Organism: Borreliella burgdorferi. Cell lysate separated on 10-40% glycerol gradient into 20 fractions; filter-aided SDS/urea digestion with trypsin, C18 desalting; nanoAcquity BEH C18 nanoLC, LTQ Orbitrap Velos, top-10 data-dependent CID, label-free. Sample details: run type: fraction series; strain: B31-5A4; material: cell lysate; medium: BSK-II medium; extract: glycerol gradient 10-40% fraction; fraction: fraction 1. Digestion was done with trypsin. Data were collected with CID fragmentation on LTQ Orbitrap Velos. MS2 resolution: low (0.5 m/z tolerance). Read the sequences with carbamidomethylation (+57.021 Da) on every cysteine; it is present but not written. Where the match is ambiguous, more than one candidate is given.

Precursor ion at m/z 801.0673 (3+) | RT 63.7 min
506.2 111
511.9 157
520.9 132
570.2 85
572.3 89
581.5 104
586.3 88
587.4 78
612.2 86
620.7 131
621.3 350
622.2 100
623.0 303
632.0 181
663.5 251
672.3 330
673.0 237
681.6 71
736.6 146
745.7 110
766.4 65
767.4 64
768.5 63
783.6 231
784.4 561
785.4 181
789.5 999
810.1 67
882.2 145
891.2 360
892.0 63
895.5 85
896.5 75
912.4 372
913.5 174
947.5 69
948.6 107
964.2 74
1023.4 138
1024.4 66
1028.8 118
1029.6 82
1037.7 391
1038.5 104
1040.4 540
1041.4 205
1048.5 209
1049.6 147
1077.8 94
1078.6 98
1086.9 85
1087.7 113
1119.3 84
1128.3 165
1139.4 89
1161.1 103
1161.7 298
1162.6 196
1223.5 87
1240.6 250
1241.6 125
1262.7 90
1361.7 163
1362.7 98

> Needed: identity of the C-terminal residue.
Lysine [K].

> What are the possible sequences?
DLVFTKENTITVQQYDSNGTK (0.99)

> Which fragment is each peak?
y5+ at 506.2, y9++ at 520.9, y10++ at 570.2, b10++ at 581.5, y11++ at 620.7, y6+ at 621.3, y6+ iso1 at 622.2, b11-H2O++ at 623.0, b11++ at 632.0, b12-H2O++ at 672.3, b12++ at 681.6, b13-H2O++ at 736.6, b13++ at 745.7, y7-H2O+ at 766.4, y7+ at 784.4, y7+ iso1 at 785.4, b15++ at 891.2, y8+ at 912.4, b8+ at 947.5, b16++ at 948.6, y17++ at 964.2, y9-NH3+ at 1023.4, y9-NH3+ iso1 at 1024.4, y18++ at 1037.7, y9+ at 1040.4, y9+ iso1 at 1041.4, b9+ at 1048.5, b9+ iso1 at 1049.6, b19++ at 1077.8, y19++ at 1086.9, b20++ at 1128.3, y10+ at 1139.4, b10+ at 1161.7, b10+ iso1 at 1162.6, y11-NH3+ at 1223.5, y11+ at 1240.6, y11+ iso1 at 1241.6, b11+ at 1262.7, b12+ at 1361.7, b12+ iso1 at 1362.7

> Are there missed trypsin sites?
Uncut after K6; total 1.

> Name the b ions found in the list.
b8, b9, b10, b11, b12, b13, b15, b16, b19 and b20.

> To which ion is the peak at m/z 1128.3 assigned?
That peak, m/z 1128.3, is b20++: the first 20 residues (DLVFTKENTITVQQYDSNGT), charge 2+.

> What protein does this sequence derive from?
Outer surface protein A (ospA, P0CL66), residues 234 to 254.